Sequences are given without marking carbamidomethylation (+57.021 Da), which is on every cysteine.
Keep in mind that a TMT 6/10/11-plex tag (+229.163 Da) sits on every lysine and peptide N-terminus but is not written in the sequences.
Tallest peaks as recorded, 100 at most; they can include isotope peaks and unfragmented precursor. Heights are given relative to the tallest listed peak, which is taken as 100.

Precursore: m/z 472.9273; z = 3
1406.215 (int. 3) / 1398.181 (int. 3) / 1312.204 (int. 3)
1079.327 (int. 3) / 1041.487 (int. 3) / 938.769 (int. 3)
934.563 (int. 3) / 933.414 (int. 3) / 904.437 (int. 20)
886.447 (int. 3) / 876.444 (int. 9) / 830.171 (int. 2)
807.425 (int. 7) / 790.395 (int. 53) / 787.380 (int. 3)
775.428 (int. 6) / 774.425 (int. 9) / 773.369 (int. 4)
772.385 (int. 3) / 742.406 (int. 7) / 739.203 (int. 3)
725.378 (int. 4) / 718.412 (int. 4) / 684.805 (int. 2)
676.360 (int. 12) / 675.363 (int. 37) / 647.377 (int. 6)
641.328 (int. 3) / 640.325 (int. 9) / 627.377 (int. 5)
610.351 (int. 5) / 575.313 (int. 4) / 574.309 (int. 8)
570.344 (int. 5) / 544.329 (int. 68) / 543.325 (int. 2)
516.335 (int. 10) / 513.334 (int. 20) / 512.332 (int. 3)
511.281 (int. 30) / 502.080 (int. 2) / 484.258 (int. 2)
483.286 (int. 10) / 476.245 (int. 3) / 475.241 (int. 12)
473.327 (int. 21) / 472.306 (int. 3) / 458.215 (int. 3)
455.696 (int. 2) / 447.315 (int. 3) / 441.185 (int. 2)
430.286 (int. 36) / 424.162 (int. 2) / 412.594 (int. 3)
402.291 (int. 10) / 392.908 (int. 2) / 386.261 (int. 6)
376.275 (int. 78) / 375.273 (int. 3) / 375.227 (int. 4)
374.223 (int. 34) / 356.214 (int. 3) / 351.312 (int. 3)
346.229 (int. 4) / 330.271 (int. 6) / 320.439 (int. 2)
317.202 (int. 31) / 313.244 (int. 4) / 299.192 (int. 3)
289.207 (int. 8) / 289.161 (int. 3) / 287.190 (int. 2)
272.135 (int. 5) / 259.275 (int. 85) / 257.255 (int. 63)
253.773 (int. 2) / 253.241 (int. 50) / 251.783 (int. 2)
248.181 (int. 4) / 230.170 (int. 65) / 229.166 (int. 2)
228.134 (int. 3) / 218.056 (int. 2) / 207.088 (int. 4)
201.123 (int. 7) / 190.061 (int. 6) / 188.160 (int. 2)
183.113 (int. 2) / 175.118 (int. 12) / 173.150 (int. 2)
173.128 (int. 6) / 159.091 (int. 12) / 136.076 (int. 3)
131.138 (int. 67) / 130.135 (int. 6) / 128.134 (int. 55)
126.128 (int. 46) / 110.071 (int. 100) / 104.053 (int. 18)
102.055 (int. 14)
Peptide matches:
- SLNMDNHK [99%]
Modifications: only the fixed ones
Precursor error: +0.3 ppm
Intensity explained: 59%
Bond coverage: 7 of 7
Organism: Mytilus galloprovincialis
Annotated peaks: 110.071 imm. H, 376.275 y1, 544.329 b3, 131.138 reporter ion, 230.170 cleaved tag, 128.134 reporter ion, 790.395 b5, 126.128 reporter ion, 675.363 b4, 430.286 b2, 317.202 b1, 513.334 y2, 904.437 b6, 104.053 imm. M, 676.360 b4 isotope, 402.291 a2, 516.335 a3, 876.444 a6, 289.207 a1, 742.406 y4, 647.377 a4, 130.135 reporter ion, 610.351 y3-NH3, 627.377 y3, 773.369 b5-NH3, 725.378 y4-NH3, 228.134 int(LN), 772.385 b5-H2O
Likely co-fragmented peptide: SGHEVTVWNR (3+), giving 175.118 y1, 289.161 y2, 374.223 b2, 475.241 y3, 511.281 b3, 574.309 y4, 640.325 b4, 774.425 y6

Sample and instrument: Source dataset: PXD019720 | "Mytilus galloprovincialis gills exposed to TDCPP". This sample is of Mytilus galloprovincialis origin. Experimental condition: run type: fraction series; material: gills; mixed conditions: control, solvent control (acetone) and TDCPP 10 µg/L at 7 and 28 days; extract: high pH reversed-phase peptide fraction; fraction: fraction 7. The digestion used trypsin. The instrument was LTQ Orbitrap Elite.